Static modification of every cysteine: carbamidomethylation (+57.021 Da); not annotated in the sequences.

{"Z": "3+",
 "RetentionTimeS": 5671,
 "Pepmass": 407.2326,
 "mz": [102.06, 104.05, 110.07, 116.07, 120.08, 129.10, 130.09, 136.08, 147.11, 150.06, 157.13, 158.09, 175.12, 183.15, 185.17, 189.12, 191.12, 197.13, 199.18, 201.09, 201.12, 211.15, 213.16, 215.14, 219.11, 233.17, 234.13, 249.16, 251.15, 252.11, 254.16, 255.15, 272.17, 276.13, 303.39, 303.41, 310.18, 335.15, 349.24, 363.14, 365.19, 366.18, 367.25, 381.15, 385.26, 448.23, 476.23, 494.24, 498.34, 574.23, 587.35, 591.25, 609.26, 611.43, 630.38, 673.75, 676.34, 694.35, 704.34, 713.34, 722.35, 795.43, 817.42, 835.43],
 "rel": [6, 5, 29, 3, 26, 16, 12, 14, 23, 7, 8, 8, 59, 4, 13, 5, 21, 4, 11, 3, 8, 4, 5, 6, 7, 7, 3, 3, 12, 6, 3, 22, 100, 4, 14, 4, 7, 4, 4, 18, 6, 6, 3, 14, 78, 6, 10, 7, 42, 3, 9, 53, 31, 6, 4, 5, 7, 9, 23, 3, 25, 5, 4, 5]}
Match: ENHIDLIIPR
Confidence: very high, 99%
Not ruled out: none
Modified residues: none | Molecular formula: C54H90N16O16 | Calculated monoisotopic mass: 1218.6721 Da | Precursor mass error: +3.2 ppm | Share of listed intensity explained: 67% | Cleavages seen: 7 of 9 | From protein: Delta-1-pyrroline-5-carboxylate synthase (P5CS, Q9VNW6) | Species: Drosophila melanogaster | Precursor neutral mass: 1218.676 Da
Interpreted peaks:
102.06 → a1
110.07 → H immonium
158.09 → y1-NH3
175.12 → y1
183.15 → int IP-CO
211.15 → int IP
251.15 → int HI
252.11 → int NH
254.16 → y2-H2O
255.15 → y2-NH3
272.17 → y2
363.14 → b3-H2O
365.19 → int NHI
366.18 → int HID
367.25 → y3-H2O
381.15 → b3
385.26 → y3
476.23 → b4-H2O
494.24 → b4
498.34 → y4
591.25 → b5-H2O
609.26 → b5
611.43 → y5
694.35 → a6
704.34 → b6-H2O
722.35 → b6
817.42 → b7-H2O
835.43 → b7

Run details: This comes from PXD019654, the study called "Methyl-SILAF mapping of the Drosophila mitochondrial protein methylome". The sample is from Drosophila melanogaster. The study maps mitochondrial protein methylation in Drosophila larvae using stable isotope labelling of amino acids in flies (methyl-SILAF) on holidic food. These runs appear to test whether folate species contribute methyl groups to proteins: larvae were fed heavy-labelled serine and total lysates were compared with a background run. Digestion was done with trypsin. Spectra were acquired by HCD fragmentation.